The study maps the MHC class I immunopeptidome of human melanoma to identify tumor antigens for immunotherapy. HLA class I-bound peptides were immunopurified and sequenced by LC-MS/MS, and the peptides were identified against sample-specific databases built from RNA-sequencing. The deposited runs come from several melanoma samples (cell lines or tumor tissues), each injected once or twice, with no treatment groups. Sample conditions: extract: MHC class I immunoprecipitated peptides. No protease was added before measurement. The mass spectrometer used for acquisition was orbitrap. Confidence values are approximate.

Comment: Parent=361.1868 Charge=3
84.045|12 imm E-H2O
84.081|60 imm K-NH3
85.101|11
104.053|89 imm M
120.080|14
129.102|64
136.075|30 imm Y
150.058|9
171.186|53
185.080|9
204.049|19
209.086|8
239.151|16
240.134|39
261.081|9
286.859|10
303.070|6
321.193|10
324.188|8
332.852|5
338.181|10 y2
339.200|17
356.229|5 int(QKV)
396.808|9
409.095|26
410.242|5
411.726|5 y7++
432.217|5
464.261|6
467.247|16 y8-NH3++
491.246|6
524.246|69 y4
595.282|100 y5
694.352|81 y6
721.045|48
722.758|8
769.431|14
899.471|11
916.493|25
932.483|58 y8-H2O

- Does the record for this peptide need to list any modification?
  None.

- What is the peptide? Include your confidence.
  1. MQKVAGERY (99%)